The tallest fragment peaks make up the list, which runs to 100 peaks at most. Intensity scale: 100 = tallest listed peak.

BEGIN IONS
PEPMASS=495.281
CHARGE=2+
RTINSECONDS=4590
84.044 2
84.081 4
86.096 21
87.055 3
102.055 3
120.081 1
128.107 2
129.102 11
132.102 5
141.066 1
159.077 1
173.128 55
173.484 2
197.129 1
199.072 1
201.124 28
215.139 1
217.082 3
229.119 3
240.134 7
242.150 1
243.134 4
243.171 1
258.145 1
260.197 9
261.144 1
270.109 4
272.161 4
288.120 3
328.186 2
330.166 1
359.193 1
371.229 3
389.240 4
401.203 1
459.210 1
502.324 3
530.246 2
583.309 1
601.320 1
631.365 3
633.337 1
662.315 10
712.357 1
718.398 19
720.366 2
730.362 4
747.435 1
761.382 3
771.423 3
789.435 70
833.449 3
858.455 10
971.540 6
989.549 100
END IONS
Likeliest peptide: SLASELEKL, very strong, 98%
Modified residues: none | Molecular formula: C43H76N10O16 | Calculated monoisotopic mass: 988.5441 Da | Backbone bonds with an ion: 7 of 8 | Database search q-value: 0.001 | Protein: Leucine zipper protein 1 (LUZP1, Q86V48) | Protein positions: 178-186 | Measured neutral mass: 988.547 Da
Fragment assignments:
132.102	y1
260.197	y2
389.240	y3
502.324	y4
631.365	y5
718.398	y6
789.435	y7
201.124	b2
272.161	b3
359.193	b4
601.320	b6
730.362	b7
858.455	b8
243.171	y2-NH3
371.229	y3-H2O
771.423	y7-H2O
583.309	b6-H2O
712.357	b7-H2O
173.128	a2
989.549	parent
141.066	internal AS-H2O
159.077	internal AS
199.072	internal SE-H2O
215.139	internal EL-CO
217.082	internal SE
240.134	internal EK-H2O
243.134	internal EL
258.145	internal EK
270.109	internal ASE-H2O
288.120	internal ASE
330.166	internal SEL
401.203	internal LASE
459.210	internal SELE
84.044	E-H2O immonium
84.081	K-NH3 immonium
86.096	L/I immonium
102.055	E immonium

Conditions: The sample analysed here came from Homo sapiens. Sample details: run type: fraction series; strain: SK-N-MC expressing HLA-A*02:01; material: cells; health: Ewing sarcoma; treatment: untreated; extract: HLA class I peptides (bb7.2 immunoprecipitation); fraction: 2. These are peptides measured without any protease digest. MS used: Orbitrap Fusion.